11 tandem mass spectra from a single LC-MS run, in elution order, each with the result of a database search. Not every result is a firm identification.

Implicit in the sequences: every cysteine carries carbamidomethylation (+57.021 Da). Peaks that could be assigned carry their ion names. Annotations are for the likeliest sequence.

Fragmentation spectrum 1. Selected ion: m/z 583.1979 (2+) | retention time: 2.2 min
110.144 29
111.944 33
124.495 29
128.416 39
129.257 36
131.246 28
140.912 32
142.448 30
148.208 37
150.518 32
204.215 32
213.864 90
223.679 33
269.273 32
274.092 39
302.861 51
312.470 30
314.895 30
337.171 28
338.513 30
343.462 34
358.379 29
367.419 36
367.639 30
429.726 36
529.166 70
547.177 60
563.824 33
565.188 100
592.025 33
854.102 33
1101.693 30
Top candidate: LYDGQCENS(ph) 0.55; LY(ph)DGQCENS 0.05
Too few site-determining ions to place the modification firmly.

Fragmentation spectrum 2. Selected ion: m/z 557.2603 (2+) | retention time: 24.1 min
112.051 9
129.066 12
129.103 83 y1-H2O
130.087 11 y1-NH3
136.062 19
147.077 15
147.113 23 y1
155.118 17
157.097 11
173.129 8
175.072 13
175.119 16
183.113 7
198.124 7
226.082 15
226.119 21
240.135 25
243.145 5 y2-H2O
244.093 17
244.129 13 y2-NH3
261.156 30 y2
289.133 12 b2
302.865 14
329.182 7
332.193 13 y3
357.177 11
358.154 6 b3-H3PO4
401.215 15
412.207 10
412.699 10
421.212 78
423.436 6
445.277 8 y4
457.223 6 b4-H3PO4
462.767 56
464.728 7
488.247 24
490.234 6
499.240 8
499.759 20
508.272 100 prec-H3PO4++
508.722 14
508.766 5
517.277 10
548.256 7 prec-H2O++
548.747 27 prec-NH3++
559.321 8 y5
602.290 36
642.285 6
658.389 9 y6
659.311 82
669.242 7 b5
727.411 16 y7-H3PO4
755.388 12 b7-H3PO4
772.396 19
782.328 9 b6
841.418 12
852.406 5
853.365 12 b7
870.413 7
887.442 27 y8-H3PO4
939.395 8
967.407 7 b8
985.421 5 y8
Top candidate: KCS(ph)VNLANK 0.99
Precursor error: +1.0 ppm

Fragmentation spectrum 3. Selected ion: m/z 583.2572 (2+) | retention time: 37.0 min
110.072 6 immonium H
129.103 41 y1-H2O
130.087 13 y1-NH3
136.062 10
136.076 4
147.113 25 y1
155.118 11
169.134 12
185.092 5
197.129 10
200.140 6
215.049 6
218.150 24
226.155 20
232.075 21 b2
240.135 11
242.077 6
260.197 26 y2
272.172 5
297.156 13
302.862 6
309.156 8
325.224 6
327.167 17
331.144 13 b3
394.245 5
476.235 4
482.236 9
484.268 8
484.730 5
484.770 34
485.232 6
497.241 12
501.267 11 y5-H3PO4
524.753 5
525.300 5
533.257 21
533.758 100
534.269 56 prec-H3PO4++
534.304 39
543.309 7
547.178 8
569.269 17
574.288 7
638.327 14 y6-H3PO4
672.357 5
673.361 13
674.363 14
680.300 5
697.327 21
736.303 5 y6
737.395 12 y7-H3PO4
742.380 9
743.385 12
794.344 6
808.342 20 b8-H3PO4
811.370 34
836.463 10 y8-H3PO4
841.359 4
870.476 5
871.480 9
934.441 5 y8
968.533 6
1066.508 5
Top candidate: ACVVHGS(ph)DLK 0.99
Precursor error: -0.0 ppm

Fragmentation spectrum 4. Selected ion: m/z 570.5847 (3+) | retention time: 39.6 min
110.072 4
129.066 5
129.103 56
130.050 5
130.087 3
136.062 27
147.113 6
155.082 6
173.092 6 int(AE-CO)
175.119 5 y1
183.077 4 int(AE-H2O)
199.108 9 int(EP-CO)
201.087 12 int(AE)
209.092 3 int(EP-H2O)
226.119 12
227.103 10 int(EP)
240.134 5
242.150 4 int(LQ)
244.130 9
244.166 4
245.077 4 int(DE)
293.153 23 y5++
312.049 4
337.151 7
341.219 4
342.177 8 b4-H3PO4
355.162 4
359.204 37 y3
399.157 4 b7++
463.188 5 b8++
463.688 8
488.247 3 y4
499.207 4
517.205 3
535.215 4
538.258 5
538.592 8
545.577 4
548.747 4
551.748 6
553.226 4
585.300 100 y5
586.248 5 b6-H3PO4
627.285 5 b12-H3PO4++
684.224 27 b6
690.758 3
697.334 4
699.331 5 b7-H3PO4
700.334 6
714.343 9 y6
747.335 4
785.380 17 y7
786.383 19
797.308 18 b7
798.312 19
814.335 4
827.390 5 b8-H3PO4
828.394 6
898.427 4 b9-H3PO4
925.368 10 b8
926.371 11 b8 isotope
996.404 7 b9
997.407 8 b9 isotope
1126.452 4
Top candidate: KGS(ph)SDELQAEPEPSR 0.55; KGSS(ph)DELQAEPEPSR 0.45
Too few site-determining ions to place the modification firmly.

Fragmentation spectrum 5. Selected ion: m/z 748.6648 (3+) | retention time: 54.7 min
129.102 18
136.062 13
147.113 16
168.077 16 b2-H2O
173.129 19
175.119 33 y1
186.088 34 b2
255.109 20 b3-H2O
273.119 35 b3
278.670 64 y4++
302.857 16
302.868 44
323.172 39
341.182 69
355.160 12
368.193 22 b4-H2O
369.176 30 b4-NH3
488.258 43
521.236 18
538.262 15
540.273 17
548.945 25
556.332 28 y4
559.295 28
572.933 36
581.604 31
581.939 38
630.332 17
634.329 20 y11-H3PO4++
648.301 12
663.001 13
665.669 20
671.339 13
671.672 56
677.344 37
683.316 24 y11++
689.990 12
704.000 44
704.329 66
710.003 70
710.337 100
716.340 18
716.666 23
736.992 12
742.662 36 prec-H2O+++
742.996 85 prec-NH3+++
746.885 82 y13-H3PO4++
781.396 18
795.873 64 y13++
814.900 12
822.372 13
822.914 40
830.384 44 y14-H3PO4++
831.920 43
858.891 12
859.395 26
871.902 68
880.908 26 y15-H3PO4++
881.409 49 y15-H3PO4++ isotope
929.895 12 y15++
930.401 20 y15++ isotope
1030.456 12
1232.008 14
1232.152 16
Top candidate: QGSITS(ph)PQANEQS(ph)VTPQRR 0.60; QGSITS(ph)PQANEQSVT(ph)PQRR 0.25
Too few site-determining ions to place the modification firmly.

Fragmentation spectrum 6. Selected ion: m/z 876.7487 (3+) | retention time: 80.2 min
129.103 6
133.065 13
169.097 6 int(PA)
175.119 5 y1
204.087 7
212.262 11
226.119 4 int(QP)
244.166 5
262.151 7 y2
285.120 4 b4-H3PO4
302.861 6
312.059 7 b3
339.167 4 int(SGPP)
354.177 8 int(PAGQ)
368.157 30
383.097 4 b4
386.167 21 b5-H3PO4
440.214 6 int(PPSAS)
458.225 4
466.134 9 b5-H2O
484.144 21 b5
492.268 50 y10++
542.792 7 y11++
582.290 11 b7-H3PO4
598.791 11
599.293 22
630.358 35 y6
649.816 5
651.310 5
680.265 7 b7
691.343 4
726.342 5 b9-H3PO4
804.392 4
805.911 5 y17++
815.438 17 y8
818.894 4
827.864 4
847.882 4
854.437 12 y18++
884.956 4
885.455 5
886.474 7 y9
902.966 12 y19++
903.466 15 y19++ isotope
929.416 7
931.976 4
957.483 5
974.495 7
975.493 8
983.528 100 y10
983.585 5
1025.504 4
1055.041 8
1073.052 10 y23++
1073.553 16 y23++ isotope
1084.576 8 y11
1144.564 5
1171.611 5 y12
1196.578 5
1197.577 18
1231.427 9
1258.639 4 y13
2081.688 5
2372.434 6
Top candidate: SS(ph)GATPVSGPPPPSASSTPAGQPTAVSR 0.55; S(ph)SGATPVSGPPPPSASSTPAGQPTAVSR 0.45
Too few site-determining ions to place the modification firmly.

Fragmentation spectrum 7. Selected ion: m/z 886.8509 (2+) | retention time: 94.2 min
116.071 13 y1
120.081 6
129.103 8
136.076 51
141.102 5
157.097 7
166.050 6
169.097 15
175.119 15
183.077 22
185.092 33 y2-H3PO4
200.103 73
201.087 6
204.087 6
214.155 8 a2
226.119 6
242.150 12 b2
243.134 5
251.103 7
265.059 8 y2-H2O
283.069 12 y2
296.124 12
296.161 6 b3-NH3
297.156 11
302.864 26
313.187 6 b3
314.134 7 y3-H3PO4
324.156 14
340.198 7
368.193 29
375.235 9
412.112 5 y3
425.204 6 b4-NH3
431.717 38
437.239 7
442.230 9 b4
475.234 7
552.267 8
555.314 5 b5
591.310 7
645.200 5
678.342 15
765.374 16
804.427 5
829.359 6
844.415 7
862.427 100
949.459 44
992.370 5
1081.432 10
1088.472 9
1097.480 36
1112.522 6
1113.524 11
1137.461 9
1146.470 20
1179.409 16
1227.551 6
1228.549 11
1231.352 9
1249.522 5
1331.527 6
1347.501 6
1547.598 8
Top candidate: QLAELETEDGM(ox)QES(ph)P 0.90
Precursor error: +0.7 ppm

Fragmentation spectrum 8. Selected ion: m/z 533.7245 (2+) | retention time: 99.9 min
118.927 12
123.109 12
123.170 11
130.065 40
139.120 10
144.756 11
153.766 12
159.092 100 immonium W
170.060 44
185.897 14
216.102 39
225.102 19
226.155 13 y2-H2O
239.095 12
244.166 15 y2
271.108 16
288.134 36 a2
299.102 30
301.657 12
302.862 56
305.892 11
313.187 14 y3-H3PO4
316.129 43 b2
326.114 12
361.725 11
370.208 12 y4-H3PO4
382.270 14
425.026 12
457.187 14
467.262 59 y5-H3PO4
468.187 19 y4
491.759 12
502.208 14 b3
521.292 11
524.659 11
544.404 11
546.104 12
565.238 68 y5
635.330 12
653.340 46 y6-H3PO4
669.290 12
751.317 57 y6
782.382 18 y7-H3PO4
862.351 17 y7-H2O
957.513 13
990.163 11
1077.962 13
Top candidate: WEWPGS(ph)PK 0.99
Precursor error: +2.2 ppm

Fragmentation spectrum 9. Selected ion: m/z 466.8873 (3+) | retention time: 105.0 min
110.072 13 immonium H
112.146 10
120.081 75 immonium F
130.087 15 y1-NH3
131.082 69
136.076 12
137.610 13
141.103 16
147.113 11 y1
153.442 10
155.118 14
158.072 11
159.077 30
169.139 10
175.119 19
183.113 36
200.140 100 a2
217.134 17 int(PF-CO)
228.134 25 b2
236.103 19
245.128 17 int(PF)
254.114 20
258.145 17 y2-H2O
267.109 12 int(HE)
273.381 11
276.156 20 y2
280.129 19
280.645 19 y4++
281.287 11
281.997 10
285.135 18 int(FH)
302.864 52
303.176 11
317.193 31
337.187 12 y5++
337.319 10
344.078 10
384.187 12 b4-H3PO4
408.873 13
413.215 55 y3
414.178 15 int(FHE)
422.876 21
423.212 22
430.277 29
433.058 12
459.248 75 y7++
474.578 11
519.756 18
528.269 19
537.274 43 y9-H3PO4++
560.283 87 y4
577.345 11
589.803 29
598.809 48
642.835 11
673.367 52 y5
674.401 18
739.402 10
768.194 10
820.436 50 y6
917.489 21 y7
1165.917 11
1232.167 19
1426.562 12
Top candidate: NLS(ph)SPFIFHEK 0.50; NLSS(ph)PFIFHEK 0.45
Too few site-determining ions to place the modification firmly.

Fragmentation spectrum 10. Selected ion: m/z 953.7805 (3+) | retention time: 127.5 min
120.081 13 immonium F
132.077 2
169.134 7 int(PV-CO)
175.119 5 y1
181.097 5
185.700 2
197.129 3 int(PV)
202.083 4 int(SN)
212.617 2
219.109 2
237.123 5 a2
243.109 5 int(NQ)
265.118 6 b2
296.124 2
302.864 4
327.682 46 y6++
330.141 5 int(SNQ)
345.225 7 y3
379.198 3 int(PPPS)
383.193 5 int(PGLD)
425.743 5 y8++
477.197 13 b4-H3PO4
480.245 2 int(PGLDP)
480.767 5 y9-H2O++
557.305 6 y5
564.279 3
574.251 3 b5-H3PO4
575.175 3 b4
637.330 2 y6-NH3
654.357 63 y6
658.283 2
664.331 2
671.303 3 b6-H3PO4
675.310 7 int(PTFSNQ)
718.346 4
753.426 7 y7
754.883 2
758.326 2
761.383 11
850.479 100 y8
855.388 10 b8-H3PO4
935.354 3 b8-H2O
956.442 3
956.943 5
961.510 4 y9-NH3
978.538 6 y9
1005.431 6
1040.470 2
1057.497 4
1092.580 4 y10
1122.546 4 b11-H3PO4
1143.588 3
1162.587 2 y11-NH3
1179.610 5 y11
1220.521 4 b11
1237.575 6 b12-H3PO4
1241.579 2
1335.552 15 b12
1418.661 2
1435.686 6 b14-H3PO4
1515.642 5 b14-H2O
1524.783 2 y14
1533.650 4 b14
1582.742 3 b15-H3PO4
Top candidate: TYET(ph)PPPSPGLDPTFSNQPVPPDAVR 0.95
Precursor error: +1.1 ppm

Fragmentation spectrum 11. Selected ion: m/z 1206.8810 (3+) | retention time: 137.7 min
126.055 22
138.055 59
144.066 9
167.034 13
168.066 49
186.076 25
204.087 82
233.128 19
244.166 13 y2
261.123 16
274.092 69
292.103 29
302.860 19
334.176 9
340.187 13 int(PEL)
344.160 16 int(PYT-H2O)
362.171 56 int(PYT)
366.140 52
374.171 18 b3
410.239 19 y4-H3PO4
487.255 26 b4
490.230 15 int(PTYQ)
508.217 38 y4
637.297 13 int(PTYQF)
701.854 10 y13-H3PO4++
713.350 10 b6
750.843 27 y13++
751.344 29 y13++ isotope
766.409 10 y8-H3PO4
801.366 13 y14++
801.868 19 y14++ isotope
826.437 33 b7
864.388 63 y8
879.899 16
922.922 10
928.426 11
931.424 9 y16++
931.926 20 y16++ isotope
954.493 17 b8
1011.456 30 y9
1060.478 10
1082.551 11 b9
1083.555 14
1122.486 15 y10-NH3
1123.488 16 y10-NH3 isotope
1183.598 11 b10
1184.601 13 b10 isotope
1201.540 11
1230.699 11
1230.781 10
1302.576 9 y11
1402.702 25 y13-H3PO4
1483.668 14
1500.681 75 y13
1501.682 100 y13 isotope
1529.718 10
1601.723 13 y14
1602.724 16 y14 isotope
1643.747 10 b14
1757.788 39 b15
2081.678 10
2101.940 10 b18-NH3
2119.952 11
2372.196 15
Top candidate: FPELPEIQQTSEEDNPYTPTYQFPASTPS(ph)PK 0.99
Precursor error: +2.3 ppm

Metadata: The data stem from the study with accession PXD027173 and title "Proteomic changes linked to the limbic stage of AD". This sample is of Homo sapiens origin. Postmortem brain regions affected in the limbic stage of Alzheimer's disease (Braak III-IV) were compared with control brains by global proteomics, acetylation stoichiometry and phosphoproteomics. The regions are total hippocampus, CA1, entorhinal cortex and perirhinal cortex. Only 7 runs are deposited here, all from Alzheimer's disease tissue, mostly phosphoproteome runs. Cryostat sections lysed in SDS/DTT, alkylated, ethanol precipitated; lysines chemically acetylated with NAS-d3 for global/acetylome, or Fe(III)-IMAC phosphopeptide enrichment; tryptic digestion; nanoLC C18 on Q Exactive HF-X, top20 or top15 DDA. Digestion of the proteins employed trypsin. Fragmentation used: HCD.